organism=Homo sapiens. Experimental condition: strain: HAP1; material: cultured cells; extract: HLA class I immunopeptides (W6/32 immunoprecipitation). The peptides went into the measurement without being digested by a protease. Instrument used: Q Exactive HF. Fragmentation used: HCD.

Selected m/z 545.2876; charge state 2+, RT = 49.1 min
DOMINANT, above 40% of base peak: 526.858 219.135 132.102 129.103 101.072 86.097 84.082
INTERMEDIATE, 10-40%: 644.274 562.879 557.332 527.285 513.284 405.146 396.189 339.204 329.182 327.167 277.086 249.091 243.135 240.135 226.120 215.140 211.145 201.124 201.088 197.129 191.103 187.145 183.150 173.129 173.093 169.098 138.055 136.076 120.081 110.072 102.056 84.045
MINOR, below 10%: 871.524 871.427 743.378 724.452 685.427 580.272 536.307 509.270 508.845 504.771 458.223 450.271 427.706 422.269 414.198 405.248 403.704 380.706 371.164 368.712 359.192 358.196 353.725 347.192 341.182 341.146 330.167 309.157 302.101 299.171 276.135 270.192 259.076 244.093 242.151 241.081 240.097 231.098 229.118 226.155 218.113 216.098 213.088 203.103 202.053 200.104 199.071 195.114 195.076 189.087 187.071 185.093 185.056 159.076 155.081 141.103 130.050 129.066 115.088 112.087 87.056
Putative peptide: M[Oxidation]EQKPLQSL
Conf.: 99%
Elemental formula: C46H80N12O16S
Intensity explained: 41%
Bond coverage: 6 of 8
Protein: Ankyrin repeat domain-containing protein 50 (ANKRD50, Q9ULJ7)
Taxon: Homo sapiens
Fragment ions:
84.045 imm(E-H2O)
84.082 imm(K-NH3)
86.097 imm(L/I)
101.072 imm(Q)
102.056 imm(E)
132.102 y1
201.124 y2-H2O
213.088 b2-CH4SO
219.135 y2
249.091 a2
259.076 b2-H2O
277.086 b2
329.182 y3-H2O
330.167 y3-NH3
339.204 internal-PLQ
341.146 b3-CH4SO
347.192 y3
405.146 b3
427.706 b7-NH3++
513.284 precursor-CH4SO++
557.332 y5
685.427 y6
743.378 b6